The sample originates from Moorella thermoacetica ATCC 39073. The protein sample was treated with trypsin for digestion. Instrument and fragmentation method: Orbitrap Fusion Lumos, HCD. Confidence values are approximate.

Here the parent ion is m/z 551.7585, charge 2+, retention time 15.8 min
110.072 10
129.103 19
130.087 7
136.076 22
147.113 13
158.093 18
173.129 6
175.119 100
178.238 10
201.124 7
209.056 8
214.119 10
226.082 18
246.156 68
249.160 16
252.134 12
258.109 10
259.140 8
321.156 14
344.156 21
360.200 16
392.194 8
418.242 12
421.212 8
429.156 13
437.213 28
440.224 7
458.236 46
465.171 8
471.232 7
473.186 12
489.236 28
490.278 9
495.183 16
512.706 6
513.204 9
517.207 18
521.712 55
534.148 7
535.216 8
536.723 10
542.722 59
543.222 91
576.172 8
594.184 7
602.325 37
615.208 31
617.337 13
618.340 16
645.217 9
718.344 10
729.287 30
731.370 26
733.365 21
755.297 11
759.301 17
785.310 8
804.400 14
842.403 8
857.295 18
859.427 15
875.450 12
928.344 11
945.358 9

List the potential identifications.
ENQELENAR
Probability correct: 0.99
Other contenders: none

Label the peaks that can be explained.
{"y1": 175.119, "y2": 246.156, "y5": 602.325, "y4": 489.236, "y6": 731.370, "a3": 344.156, "y1-17": 158.093, "b2-18": 226.082, "y3": 360.200, "y7": 859.427, "y7-18(2+)": 421.212, "y7-17": 842.403, "y4-18": 471.232}